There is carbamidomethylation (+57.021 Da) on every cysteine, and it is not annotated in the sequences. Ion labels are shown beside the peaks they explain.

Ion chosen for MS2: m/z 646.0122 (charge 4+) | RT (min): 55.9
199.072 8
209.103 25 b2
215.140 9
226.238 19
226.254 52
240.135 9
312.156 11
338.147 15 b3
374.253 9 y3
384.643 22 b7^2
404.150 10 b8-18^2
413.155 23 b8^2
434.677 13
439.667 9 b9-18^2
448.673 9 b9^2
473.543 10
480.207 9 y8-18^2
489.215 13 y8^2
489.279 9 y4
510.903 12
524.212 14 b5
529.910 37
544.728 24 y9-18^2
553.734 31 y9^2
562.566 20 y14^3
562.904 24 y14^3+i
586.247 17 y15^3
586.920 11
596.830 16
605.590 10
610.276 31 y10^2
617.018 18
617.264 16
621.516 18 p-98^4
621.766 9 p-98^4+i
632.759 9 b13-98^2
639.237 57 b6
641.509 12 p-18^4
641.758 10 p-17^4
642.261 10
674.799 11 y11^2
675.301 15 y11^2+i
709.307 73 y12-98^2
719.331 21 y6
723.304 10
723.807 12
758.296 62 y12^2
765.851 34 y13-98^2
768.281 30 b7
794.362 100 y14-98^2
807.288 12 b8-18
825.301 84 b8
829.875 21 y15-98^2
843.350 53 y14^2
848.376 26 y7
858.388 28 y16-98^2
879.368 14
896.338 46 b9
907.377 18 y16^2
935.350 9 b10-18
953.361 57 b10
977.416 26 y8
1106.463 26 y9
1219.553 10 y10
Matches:
1. AHEGEDEGAGLS[+79.9663]ELEEEDDDAKR (99%)
PTMs: phosphorylation on S12
Molecular formula: C99H154N29O50P
Monoisotopic mass: 2580.0137 Da
Precursor error: +2.3 ppm
Share of listed intensity explained: 80%
Bond coverage: 17 of 22
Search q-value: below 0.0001
Neutral mass: 2580.020 Da
Order taken from the database: A1-H2, G4-E5, A21-R23

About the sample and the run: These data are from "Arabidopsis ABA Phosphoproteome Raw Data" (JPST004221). The sample was taken from Arabidopsis thaliana. The sample: strain: Col-0; genotype: wild type; material: shoot; treatment: abscisic acid (ABA); dose: 50 µM; time: 90 min; extract: phosphopeptide enrichment (HAMMOC). The peptides result from digestion with trypsin. MS instrument: Q Exactive | fragmentation: HCD.